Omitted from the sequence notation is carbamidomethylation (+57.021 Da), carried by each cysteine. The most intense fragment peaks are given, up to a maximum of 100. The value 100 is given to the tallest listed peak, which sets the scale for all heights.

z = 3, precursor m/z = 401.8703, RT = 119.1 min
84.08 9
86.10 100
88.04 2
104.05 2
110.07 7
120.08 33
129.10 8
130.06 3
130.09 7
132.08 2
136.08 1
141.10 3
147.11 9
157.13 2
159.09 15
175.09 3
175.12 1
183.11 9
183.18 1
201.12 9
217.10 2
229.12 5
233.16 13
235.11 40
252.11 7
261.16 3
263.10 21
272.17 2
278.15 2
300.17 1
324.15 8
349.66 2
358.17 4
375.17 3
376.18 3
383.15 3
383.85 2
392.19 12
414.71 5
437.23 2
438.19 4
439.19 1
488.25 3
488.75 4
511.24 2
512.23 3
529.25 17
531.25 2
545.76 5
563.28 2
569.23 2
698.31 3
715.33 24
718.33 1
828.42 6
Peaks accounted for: 147.11: y1, 278.15: y2, 392.19: y3, 529.25: y4, 715.33: y5, 358.17: y5++, 828.42: y6, 414.71: y6++, 488.25: y7++, 545.76: y8++, 229.12: b2, 376.18: b3, 129.10: y1-H2O, 130.09: y1-NH3, 375.17: y3-NH3, 511.24: y4-H2O, 512.23: y4-NH3, 698.31: y5-NH3, 349.66: y5-NH3++, 201.12: a2, 233.16: int FL-CO, 235.11: int DF-CO, 252.11: int HN, 261.16: int FL, 263.10: int DF, 272.17: int LW-CO, 300.17: int LW, 324.15: int WH, 383.15: int HNM, 437.23: int LWH, 438.19: int WHN, 569.23: int WHNM, 84.08: K-NH3 immonium, 86.10: L/I immonium, 88.04: D immonium, 104.05: M immonium, 110.07: H immonium, 120.08: F immonium, 159.09: W immonium, 488.75: y7++ iso1
Sequences that fit:
#1 LDFLWHNMK, probability 0.99
Mods: none
Formula: C57H82N14O13S
Error: -1.3 ppm
Cleavages seen: 8 of 8
Source protein: Transducin beta-like protein 3 (TBL3, Q12788)
Residues: 781-789
Organism: Homo sapiens
Precursor neutral mass: 1202.589 Da

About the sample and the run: Source species: Homo sapiens. Sample conditions: strain: K562; treatment: none (nuclear proteome); extract: nuclear extract, FASP digest; method: label-free, SAX fractionation; fraction: SAX pH 6. The fragmentation method was HCD.